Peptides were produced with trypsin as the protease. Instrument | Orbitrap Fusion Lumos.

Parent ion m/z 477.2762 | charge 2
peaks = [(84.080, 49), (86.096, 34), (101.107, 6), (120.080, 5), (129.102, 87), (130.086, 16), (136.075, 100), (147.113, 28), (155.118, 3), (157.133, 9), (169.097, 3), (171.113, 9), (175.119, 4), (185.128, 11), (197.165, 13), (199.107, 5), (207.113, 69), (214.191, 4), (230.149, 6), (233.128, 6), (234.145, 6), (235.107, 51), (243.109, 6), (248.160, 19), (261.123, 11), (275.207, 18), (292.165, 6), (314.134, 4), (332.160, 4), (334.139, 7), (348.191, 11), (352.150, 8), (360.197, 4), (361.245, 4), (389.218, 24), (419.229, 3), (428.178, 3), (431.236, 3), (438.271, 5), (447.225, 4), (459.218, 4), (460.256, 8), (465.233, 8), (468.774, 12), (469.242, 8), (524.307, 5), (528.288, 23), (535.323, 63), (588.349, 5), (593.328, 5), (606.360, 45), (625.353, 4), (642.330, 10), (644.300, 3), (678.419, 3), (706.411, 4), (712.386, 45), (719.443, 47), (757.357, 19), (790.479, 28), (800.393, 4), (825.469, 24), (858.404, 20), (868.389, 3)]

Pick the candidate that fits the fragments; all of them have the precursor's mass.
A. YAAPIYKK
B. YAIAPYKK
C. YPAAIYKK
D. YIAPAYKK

Which one? B, YAIAPYKK. Per candidate, the matched b and y ions number 6 for A, 10 for B, 6 for C and 6 for D.

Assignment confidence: 0.99
Matched peaks: 136.08 [imm. Y] | 129.10 [y1-H2O+] | 207.11 [a2+] | 535.32 [y4+] | 235.11 [b2+] | 84.08 [imm. K-NH3] | 719.44 [y6+] | 606.36 [y5+] | 86.10 [imm. L/I] | 790.48 [y7+] | 147.11 [y1+] | 389.22 [internal PYK] | 275.21 [y2+] | 130.09 [y1-NH3+] | 261.12 [internal PY] | 185.13 [internal AI] | 348.19 [b3+] | 157.13 [internal AI-CO] | 460.26 [internal APYK] | 101.11 [imm. K] | 233.13 [internal PY-CO] | 292.17 [internal YK] | 438.27 [y3+] | 332.16 [internal APY] | 419.23 [b4+] | 169.10 [internal AP]
Likely also present: KISTYITK/2 at m/z 477.29, with 248.16 [y2+] | 361.25 [y3+] | 524.31 [y4+] | 593.33 [b5+] | 625.35 [y5+] | 706.41 [b6+] | 712.39 [y6+] | 825.47 [y7+]